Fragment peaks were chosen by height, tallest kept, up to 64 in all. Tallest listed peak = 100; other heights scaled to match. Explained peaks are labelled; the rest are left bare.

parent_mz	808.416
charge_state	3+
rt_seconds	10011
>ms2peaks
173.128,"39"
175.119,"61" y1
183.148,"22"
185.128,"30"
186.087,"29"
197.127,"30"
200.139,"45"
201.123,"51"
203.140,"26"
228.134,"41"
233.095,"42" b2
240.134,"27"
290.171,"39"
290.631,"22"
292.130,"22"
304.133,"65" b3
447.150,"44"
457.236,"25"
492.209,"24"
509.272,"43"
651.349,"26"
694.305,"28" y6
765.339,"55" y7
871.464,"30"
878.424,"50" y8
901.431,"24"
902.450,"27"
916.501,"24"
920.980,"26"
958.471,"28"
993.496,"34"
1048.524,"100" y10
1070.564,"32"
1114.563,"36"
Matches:
1) TMAVIGYGNIGAQVGILAEAMGMR (90%)
Modified residues: none | Formula: C104H175N29O31S3 | Calculated monoisotopic mass: 2422.2171 Da | Species: Cupriavidus metallidurans | Order not shown by the fragments: T1-M2, V4-V14, G15-I16, E19-M23

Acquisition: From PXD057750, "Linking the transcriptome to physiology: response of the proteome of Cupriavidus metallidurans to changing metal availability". The sample comes from Cupriavidus metallidurans CH34. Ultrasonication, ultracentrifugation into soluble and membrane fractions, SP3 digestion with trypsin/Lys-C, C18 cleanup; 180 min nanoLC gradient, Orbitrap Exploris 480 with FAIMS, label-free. Proteolysis was carried out with trypsin. The fragmentation method was HCD, and the measurements were made on Orbitrap Exploris 480.